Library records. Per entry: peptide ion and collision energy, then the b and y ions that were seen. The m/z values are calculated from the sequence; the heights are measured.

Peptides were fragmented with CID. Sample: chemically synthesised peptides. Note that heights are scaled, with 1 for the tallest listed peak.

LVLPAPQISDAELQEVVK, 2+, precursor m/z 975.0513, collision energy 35
326.244 -> 0.013 b3
345.250 -> 0.007 y3
423.297 -> 0.007 b4
474.292 -> 0.022 y4
494.334 -> 0.033 b5
559.290 -> 0.010 y10++
591.386 -> 0.004 b6
602.351 -> 0.017 y5
715.435 -> 0.038 y6
719.445 -> 0.029 b7
728.388 -> 0.278 y13++
763.907 -> 0.014 y14++
812.433 -> 1.000 y15++
832.529 -> 0.032 b8
844.477 -> 0.041 y7
868.975 -> 0.421 y16++
915.515 -> 0.038 y8
918.509 -> 0.125 y17++
919.561 -> 0.035 b9
1030.542 -> 0.022 y9
1034.588 -> 0.008 b10
1105.625 -> 0.007 b11
1117.573 -> 0.095 y10
1230.658 -> 0.032 y11
1234.668 -> 0.018 b12
1347.752 -> 0.019 b13
1358.716 -> 0.007 y12
1455.769 -> 0.185 y13
1475.810 -> 0.018 b14
1526.806 -> 0.022 y14
1604.853 -> 0.016 b15
1623.859 -> 0.109 y15
1703.921 -> 0.011 b16
1736.943 -> 0.004 y16
1802.990 -> 0.010 b17

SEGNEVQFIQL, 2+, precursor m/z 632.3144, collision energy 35
217.082 -> 0.027 b2
260.160 -> 0.497 y2
373.245 -> 0.211 y3
388.146 -> 0.053 b4
517.189 -> 0.537 b5
520.313 -> 0.850 y4
616.257 -> 1.000 b6
648.372 -> 0.554 y5
744.316 -> 0.638 b7
747.440 -> 0.326 y6
876.483 -> 0.093 y7
891.384 -> 0.401 b8
990.525 -> 0.077 y8
1004.468 -> 0.906 b9
1047.547 -> 0.052 y9
1132.527 -> 0.209 b10

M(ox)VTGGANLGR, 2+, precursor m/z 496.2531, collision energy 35
175.119 -> 0.019 y1
232.140 -> 0.105 y2
247.111 -> 0.391 b2
294.167 -> 0.001 y6++
322.677 -> 0.002 y7++
345.224 -> 0.048 y3
348.159 -> 0.225 b3
373.201 -> 0.046 y8++
405.180 -> 0.037 b4
422.735 -> 0.003 y9++
459.267 -> 0.099 y4
462.202 -> 0.024 b5
530.305 -> 0.060 y5
533.239 -> 0.034 b6
587.326 -> 0.143 y6
644.347 -> 0.546 y7
647.282 -> 0.018 b7
745.395 -> 1.000 y8
760.366 -> 0.049 b8
817.387 -> 0.013 b9
844.464 -> 0.021 y9

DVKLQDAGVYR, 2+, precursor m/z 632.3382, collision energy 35
215.103 -> 0.007 b2
292.674 -> 0.001 b5++
338.182 -> 0.058 y2
343.198 -> 0.041 b3
437.251 -> 0.018 y3
456.282 -> 0.244 b4
461.243 -> 0.005 y8++
494.272 -> 0.084 y4
525.291 -> 0.911 y9++
565.309 -> 0.548 y5
574.825 -> 1.000 y10++
584.340 -> 0.093 b5
680.336 -> 0.199 y6
699.367 -> 0.259 b6
770.404 -> 0.017 b7
808.395 -> 0.525 y7
827.426 -> 0.006 b8
921.479 -> 0.605 y8
926.494 -> 0.032 b9
1049.574 -> 0.054 y9
1089.557 -> 0.020 b10

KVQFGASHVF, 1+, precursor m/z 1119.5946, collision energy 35
356.229 -> 0.002 b3
402.214 -> 0.007 y3
489.246 -> 0.006 y4
503.298 -> 0.010 b4
560.283 -> 0.013 y5
560.319 -> 0.013 b5
617.304 -> 0.029 y6
631.356 -> 0.046 b6
718.388 -> 0.059 b7
764.373 -> 0.072 y7
855.447 -> 0.273 b8
892.431 -> 0.032 y8
954.516 -> 1.000 b9
991.500 -> 0.069 y9

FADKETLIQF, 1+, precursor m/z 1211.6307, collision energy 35
407.229 -> 0.002 y3
462.235 -> 0.033 b4
520.313 -> 0.002 y4
591.277 -> 0.114 b5
621.361 -> 0.007 y5
692.325 -> 0.099 b6
750.403 -> 0.008 y6
805.409 -> 0.387 b7
878.498 -> 0.049 y7
918.493 -> 1.000 b8
993.525 -> 0.044 y8
1046.552 -> 0.453 b9
1064.562 -> 0.017 y9

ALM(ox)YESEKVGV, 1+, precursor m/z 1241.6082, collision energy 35
402.271 -> 0.031 y4
495.227 -> 0.016 b4
531.314 -> 0.022 y5
618.346 -> 0.058 y6
624.270 -> 0.066 b5
711.302 -> 0.036 b6
747.388 -> 0.015 y7
840.344 -> 0.155 b7
910.452 -> 0.016 y8
968.439 -> 0.110 b8
1057.487 -> 0.023 y9
1067.508 -> 1.000 b9
1124.529 -> 0.135 b10
1170.571 -> 0.001 y10

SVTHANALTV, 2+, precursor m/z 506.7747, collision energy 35
187.108 -> 0.013 b2
219.134 -> 0.407 y2
288.155 -> 0.001 b3
332.218 -> 0.063 y3
341.169 -> 0.001 b7++
363.201 -> 0.001 y7++
397.711 -> 0.025 b8++
403.255 -> 0.015 y4
413.725 -> 0.006 y8++
448.235 -> 1.000 b9++
463.259 -> 0.003 y9++
496.251 -> 0.007 b5
517.298 -> 0.002 y5
588.335 -> 0.004 y6
610.294 -> 0.039 b6
681.331 -> 0.119 b7
725.394 -> 0.003 y7
794.416 -> 0.758 b8
826.442 -> 0.043 y8
895.463 -> 0.183 b9

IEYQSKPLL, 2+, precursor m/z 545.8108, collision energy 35
243.134 -> 0.456 b2
245.186 -> 0.026 y2
342.239 -> 0.318 y3
343.216 -> 0.038 y6++
375.195 -> 0.001 b6++
406.197 -> 0.125 b3
424.747 -> 0.363 y7++
470.334 -> 0.124 y4
480.263 -> 0.114 b8++
489.269 -> 0.037 y8++
534.256 -> 0.154 b4
557.366 -> 0.302 y5
621.288 -> 0.102 b5
685.424 -> 0.179 y6
749.383 -> 0.253 b6
846.436 -> 0.015 b7
848.488 -> 1.000 y7
959.520 -> 0.093 b8
977.530 -> 0.046 y8

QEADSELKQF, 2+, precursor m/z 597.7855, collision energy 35
258.108 -> 0.197 b2
294.145 -> 0.671 y2
329.146 -> 0.091 b3
376.203 -> 0.040 y6++
422.240 -> 1.000 y3
444.173 -> 0.132 b4
451.217 -> 0.106 b8++
469.235 -> 0.090 y8++
515.246 -> 0.963 b9++
531.205 -> 0.043 b5
535.324 -> 0.824 y4
660.247 -> 0.153 b6
664.366 -> 0.264 y5
751.398 -> 0.810 y6
773.331 -> 0.392 b7
866.425 -> 0.355 y7
901.426 -> 0.957 b8
937.463 -> 0.530 y8
1029.485 -> 0.151 b9
1066.505 -> 0.028 y9

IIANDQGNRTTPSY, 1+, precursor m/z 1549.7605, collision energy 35
467.214 -> 0.002 y4
527.282 -> 0.002 b5
568.261 -> 0.001 y5
655.341 -> 0.005 b6
712.362 -> 0.003 b7
724.362 -> 0.018 y6
826.405 -> 0.007 b8
838.405 -> 0.013 y7
895.427 -> 0.034 y8
982.506 -> 0.098 b9
1023.485 -> 1.000 y9
1083.554 -> 0.028 b10
1138.512 -> 0.055 y10
1184.602 -> 0.059 b11
1252.555 -> 0.024 y11
1281.655 -> 0.007 b12
1323.592 -> 0.046 y12
1368.687 -> 0.071 b13
1436.676 -> 0.014 y13

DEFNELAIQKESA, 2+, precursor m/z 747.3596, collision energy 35
245.077 -> 0.017 b2
306.130 -> 0.014 y3
392.145 -> 0.021 b3
430.248 -> 0.001 y8++
434.225 -> 0.230 y4
506.188 -> 0.015 b4
562.283 -> 0.311 y5
594.798 -> 0.033 b10++
625.325 -> 0.080 y11++
635.231 -> 0.099 b5
659.320 -> 0.441 b11++
675.367 -> 0.261 y6
689.846 -> 0.011 y12++
702.836 -> 1.000 b12++
748.315 -> 0.001 b6
819.352 -> 0.168 b7
859.488 -> 0.102 y8
932.436 -> 0.342 b8
988.531 -> 0.042 y9
1060.495 -> 0.226 b9
1102.574 -> 0.059 y10
1188.589 -> 0.076 b10
1249.642 -> 0.005 y11
1317.632 -> 0.279 b11
1404.664 -> 0.002 b12

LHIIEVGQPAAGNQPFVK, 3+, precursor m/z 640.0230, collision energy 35
197.128 -> 0.008 y3++
246.181 -> 0.006 y2
251.150 -> 0.010 b2
353.218 -> 0.050 b6++
364.234 -> 0.116 b3
366.706 -> 0.014 y6++
381.729 -> 0.017 b7++
393.250 -> 0.009 y3
395.216 -> 0.006 y7++
430.735 -> 0.016 y8++
445.758 -> 0.118 b8++
466.253 -> 0.016 y9++
477.318 -> 0.024 b4
490.302 -> 0.155 y4
494.285 -> 0.052 b9++
514.780 -> 1.000 y10++
529.803 -> 0.166 b10++
565.322 -> 0.318 b11++
578.809 -> 0.026 y11++
593.833 -> 0.059 b12++
606.361 -> 0.051 b5
607.320 -> 0.065 y12++
618.361 -> 0.060 y5
650.854 -> 0.016 b13++
656.854 -> 0.015 y13++
705.429 -> 0.084 b6
714.883 -> 0.258 b14++
721.375 -> 0.024 y14++
732.404 -> 0.065 y6
762.451 -> 0.035 b7
763.410 -> 0.020 b15++
789.425 -> 0.250 y7
834.459 -> 0.022 y16++
836.944 -> 0.018 b16++
860.462 -> 0.150 y8
886.478 -> 0.352 b17++
890.509 -> 0.495 b8
931.500 -> 0.031 y9
987.562 -> 0.001 b9
1028.552 -> 0.141 y10
1058.599 -> 0.015 b10
1129.636 -> 0.003 b11
1156.611 -> 0.002 y11
1186.658 -> 0.003 b12
1213.632 -> 0.001 y12
1428.759 -> 0.001 b14